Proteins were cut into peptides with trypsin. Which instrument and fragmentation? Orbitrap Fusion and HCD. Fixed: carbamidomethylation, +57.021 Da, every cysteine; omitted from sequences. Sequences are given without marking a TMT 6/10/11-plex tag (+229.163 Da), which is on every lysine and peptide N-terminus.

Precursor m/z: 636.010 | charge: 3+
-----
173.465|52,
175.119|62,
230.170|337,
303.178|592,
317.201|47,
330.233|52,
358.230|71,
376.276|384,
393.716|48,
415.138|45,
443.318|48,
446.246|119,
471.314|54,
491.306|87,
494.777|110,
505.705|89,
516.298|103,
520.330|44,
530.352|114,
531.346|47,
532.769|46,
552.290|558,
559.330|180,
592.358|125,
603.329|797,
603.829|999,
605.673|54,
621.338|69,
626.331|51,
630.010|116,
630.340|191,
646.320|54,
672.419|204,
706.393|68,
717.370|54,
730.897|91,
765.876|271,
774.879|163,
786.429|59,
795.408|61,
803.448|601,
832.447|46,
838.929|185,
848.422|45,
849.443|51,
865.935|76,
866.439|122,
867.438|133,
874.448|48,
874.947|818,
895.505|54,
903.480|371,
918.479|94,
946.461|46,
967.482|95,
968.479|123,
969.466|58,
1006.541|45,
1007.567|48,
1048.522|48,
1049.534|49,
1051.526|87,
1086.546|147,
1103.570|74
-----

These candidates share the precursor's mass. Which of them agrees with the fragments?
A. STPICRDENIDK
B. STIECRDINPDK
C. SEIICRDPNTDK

Best fit: C
b and y ions matched to peaks: 5 for A, 5 for B and 17 for C.

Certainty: high
Annotated peaks: y1 +K 376.276, y2 +D 491.306, y3 +T 592.358, y4 +N 706.393, y5 +P 803.448, y6 +D 918.479, y10++ 730.897, y11++ +E 795.408, b1 +S 317.201, b2 +E 446.246, b3 +I 559.330, b4 +I 672.419, b5 +C 832.447, b6++ +R 494.777, b7 +D 1103.570, b7++ 552.290, b11++ 765.876, y5-NH3 786.429, y5-NH3++ 393.716, b7-NH3 1086.546, prec-H2O+++ 630.010, prec-NH3+++ 630.340, cleaved tag 230.170